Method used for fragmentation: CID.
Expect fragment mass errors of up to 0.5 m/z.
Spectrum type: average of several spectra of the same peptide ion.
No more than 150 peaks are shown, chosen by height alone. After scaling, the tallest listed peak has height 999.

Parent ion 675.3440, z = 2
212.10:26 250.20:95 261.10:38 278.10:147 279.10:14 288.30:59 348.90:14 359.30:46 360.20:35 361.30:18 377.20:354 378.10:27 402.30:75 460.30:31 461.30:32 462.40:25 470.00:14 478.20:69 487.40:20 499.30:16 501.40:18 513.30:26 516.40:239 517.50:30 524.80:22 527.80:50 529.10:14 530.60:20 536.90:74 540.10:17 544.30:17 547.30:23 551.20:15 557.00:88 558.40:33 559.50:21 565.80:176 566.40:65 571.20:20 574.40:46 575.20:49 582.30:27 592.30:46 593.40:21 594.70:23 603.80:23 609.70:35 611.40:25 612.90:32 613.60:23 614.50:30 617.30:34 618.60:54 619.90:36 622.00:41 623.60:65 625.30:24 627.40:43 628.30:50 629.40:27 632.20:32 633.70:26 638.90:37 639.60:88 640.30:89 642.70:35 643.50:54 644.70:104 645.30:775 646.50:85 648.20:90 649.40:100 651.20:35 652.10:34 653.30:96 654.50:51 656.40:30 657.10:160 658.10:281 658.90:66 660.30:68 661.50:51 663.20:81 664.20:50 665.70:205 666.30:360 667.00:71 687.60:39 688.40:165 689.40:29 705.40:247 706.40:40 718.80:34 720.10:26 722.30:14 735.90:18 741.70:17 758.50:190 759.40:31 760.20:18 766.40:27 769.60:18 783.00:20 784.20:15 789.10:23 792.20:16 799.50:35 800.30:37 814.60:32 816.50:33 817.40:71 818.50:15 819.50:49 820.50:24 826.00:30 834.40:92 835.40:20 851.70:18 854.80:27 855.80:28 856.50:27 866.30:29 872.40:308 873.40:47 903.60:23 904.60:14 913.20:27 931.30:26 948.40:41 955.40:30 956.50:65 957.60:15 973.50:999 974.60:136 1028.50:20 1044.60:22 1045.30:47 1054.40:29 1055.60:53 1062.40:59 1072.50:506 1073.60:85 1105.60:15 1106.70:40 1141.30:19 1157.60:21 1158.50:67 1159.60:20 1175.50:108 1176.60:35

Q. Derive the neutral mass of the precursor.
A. Using (m/z − 1.00728) × 2, the mass is 1348.673 Da.

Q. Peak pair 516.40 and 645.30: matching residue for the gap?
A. Peak-to-peak difference 128.90; matches glutamate (E), residue mass 129.04.

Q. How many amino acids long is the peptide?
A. 11 residues in total.

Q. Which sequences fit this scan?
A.
1) NYVTNIENNIR (confidence 99%)

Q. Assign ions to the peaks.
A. 250.20 is a2, 261.10 is b2-NH3, 278.10 is b2, 377.20 is b3, 378.10 is b3 iso1, 402.30 is y3, 460.30 is b4-H2O, 478.20 is b4, 516.40 is y4, 517.50 is y4 iso1, 575.20 is b5-NH3, 592.30 is b5, 593.40 is b5 iso1, 628.30 is y5-NH3, 629.40 is y5-NH3 iso1, 645.30 is y5, 666.30 is prec-H2O²⁺, 688.40 is b6-NH3, 689.40 is b6-NH3 iso1, 705.40 is b6, 706.40 is b6 iso1, 758.50 is y6, 759.40 is y6 iso1, 817.40 is b7-NH3, 818.50 is b7-NH3 iso1, 834.40 is b7, 835.40 is b7 iso1, 872.40 is y7, 873.40 is y7 iso1, 948.40 is b8, 956.50 is y8-NH3, 957.60 is y8-NH3 iso1, 973.50 is y8, 974.60 is y8 iso1, 1062.40 is b9, 1072.50 is y9, 1073.60 is y9 iso1, 1157.60 is b10-H2O, 1158.50 is b10-NH3, 1159.60 is b10-NH3 iso1, 1175.50 is b10, 1176.60 is b10 iso1

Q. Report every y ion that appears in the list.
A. y3, y4, y5, y6, y7, y8 and y9.